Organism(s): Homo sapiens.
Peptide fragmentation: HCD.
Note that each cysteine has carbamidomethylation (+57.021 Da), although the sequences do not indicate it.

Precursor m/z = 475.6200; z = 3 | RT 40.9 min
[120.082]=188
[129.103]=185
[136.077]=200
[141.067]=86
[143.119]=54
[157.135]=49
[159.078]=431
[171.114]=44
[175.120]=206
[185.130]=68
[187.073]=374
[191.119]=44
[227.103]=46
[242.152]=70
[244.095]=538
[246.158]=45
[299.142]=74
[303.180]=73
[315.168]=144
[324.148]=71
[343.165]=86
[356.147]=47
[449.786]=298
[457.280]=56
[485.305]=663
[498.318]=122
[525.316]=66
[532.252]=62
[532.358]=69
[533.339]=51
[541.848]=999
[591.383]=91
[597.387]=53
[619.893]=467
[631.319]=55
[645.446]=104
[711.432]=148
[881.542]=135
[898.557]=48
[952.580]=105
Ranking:
* DAGVIAGLN[+0.9840]VLRII [low]
Interpreted peaks:
ion	m/z
internal GL-28	143.119
a2	159.078
internal GL	171.114
b2	187.073
b3	244.095
b4	343.165
y8^2	449.786
y9^2	485.305
y10-17^2	533.339
y10^2	541.848
y11^2	591.383
y12^2	619.893
y6-17	711.432
y8-17	881.542
y8	898.557
y9-17	952.580